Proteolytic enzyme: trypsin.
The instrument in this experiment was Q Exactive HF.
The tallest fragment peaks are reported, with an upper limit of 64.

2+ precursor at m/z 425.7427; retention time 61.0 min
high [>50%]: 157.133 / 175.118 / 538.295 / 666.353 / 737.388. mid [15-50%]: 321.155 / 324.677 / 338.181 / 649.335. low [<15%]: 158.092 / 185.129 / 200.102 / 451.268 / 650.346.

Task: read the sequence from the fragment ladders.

The 2+ precursor at m/z 425.7427 corresponds to a neutral mass of 849.471 Da.

y series, read from the C-terminus, starting from water plus a proton (19.018):
y1 175.118: +156.100 = R
y2 338.181: +163.063 = Y
y3 451.268: +113.087 = L/I
y4 538.295: +87.027 = S
y5 666.353: +128.058 = Q
y6 737.388: +71.035 = A
Taking the last y ion from MH+ leaves 113.09 = L/I

So the match is LAQSLYR, and its mass works out to 849.471 Da. Note that the steps do not separate L from I.

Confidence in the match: very high, 99%
Assigned peaks: 157.13 = a2 | 158.09 = y1-NH3 | 175.12 = y1 | 185.13 = b2 | 200.10 = internal-AQ | 321.16 = y2-NH3 | 324.68 = y5-H2O^2 | 338.18 = y2 | 451.27 = y3 | 538.30 = y4 | 649.34 = y5-NH3 | 666.35 = y5 | 737.39 = y6